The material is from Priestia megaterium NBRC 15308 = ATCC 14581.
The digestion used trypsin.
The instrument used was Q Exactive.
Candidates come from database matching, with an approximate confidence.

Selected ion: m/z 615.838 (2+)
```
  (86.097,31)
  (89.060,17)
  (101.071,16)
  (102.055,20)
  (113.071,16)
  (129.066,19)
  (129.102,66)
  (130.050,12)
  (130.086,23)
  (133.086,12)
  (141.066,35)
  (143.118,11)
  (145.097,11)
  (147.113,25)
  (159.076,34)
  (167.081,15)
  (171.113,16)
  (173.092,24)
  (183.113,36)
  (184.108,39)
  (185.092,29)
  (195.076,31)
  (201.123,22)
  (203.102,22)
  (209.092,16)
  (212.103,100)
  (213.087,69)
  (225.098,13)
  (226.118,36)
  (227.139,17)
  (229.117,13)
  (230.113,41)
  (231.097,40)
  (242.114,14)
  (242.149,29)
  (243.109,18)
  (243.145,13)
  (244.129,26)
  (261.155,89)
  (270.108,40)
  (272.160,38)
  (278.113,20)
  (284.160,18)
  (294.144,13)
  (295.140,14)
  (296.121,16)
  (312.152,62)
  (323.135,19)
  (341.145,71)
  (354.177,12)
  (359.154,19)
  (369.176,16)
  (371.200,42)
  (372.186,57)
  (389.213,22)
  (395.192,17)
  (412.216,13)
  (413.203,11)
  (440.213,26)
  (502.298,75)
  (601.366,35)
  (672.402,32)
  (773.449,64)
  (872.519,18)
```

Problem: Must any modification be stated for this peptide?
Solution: None to report.

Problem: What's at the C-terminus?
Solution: Lysine, symbol K.

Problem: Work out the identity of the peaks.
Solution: 86.097 is Imm-L/I, 101.071 is a2, 102.055 is Imm-E, 129.066 is b2, 129.102 is y1-H2O, 130.086 is y1-NH3, 141.066 is internal-GT-H2O, 143.118 is internal-AV-CO, 145.097 is internal-TA-CO, 147.113 is y1, 159.076 is internal-GT, 171.113 is internal-AV, 173.092 is internal-TA, 183.113 is internal-VT-H2O, 201.123 is internal-VT, 203.102 is internal-TE-CO, 212.103 is b3-H2O, 213.087 is internal-TE-H2O, 229.117 is internal-EV, 230.113 is b3, 231.097 is internal-TE, 242.149 is internal-LQ, 243.109 is internal-QN, 243.145 is y2-H2O, 244.129 is y2-NH3, 261.155 is y2, 272.160 is internal-VTA, 341.145 is b4-H2O, 359.154 is b4, 371.200 is y3-H2O, 372.186 is y3-NH3, 389.213 is y3, 440.213 is b5-H2O, 502.298 is y4, 601.366 is y5, 672.402 is y6, 773.449 is y7, 872.519 is y8

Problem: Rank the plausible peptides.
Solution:
1. AGTEVTAVLQNK - 0.99

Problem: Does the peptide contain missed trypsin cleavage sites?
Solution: It has none.

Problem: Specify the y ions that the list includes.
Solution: y1, y2, y3, y4, y5, y6, y7 and y8.

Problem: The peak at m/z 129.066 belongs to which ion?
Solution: The ion b2 gives the peak at m/z 129.066; it corresponds to the first 2 residues (AG), charge 1+.

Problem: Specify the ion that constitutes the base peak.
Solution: m/z 212.103: b3-H2O, the first 3 residues (AGT), charge 1+ after loss of water.